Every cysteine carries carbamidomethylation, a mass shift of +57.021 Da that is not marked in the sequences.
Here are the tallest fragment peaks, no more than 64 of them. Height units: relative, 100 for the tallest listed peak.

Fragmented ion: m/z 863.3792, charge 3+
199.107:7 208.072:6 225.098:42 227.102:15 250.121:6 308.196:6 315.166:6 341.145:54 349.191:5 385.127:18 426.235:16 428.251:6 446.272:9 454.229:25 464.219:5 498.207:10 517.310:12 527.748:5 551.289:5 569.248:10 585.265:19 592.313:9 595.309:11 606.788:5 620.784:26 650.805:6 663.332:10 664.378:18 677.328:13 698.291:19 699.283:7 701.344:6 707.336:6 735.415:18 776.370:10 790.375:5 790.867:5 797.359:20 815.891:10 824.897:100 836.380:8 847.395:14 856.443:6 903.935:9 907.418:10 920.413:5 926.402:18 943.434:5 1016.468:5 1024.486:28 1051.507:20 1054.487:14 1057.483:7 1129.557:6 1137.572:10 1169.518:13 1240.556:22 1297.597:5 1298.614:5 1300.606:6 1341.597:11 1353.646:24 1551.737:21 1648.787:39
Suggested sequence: TM[Oxidation]PHSEYPSASSCLCEAFASALR 0.90
Calculated mass: 2587.1141 Da; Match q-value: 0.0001; Organism: Ectocarpus siliculosus; Observed mass: 2587.116 Da; Residues the ladder does not order: T1-E6, Y7-S12, C15-E16, S20-R23
Peak labels: 446.27: y4; 517.31: y5; 664.38: y6; 735.42: y7; 1024.49: y9; 1137.57: y10; 1297.60: y11; 699.28: b6

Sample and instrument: The sample originates from Ectocarpus siliculosus. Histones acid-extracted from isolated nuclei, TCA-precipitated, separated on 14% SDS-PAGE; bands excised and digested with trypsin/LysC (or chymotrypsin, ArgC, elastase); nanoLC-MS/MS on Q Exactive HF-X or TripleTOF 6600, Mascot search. The sample: strain: Ec32; material: histones from isolated nuclei; extract: acid-extracted histones, SDS-PAGE gel band, protease digest. Digestion was done with trypsin. The fragmentation method was HCD, and the measurements were made on Q Exactive HF-X.